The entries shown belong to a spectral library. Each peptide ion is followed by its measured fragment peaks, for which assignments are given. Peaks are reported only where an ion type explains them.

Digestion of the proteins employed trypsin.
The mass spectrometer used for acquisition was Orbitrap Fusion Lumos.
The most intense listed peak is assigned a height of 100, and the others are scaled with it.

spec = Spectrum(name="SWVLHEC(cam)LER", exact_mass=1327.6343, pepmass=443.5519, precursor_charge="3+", data=[(110.07,28,"imm(H)"),(133.04,5,"imm(C(cam))"),(158.09,4,"y(1)-NH3"),(159.09,8,"imm(W)"),(175.12,40,"y(1)"),(246.12,31,"a(2)"),(274.12,13,"b(2)"),(287.13,9,"y(2)-NH3"),(304.16,8,"y(2)"),(350.22,5,"internal-VLH"),(417.25,4,"y(3)"),(528.27,5,"y(8)++"),(577.28,21,"y(4)"),(706.32,48,"y(5)"),(843.37,100,"y(6)"),(956.46,10,"y(7)")])
Match confidence: probable, 95%

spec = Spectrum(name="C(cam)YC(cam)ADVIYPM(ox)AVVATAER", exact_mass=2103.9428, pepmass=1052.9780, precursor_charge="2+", data=[(133.04,13,"a(1)"),(136.08,3,"imm(Y)"),(175.12,9,"y(1)"),(296.11,33,"a(2)"),(324.10,24,"b(2)"),(347.10,28,"internal-C(cam)AD"),(375.20,5,"y(3)"),(395.14,4,"internal-YC(cam)A"),(446.17,8,"internal-C(cam)ADV"),(476.25,4,"y(4)"),(484.13,22,"b(3)"),(510.17,9,"internal-YC(cam)AD"),(547.28,6,"y(5)"),(555.17,4,"b(4)"),(646.35,10,"y(6)"),(652.18,4,"b(5)-H2O"),(670.20,16,"b(5)"),(741.27,5,"a(6)"),(769.27,4,"b(6)"),(816.45,4,"y(8)"),(996.54,100,"y(10)-CH4SO"),(1060.54,32,"y(10)"),(1159.61,80,"y(11)-CH4SO"),(1223.61,14,"y(11)"),(1272.69,50,"y(12)-CH4SO"),(1336.70,14,"y(12)"),(1371.76,11,"y(13)-CH4SO"),(1486.78,7,"y(14)-CH4SO")])
Match confidence: secure, 99%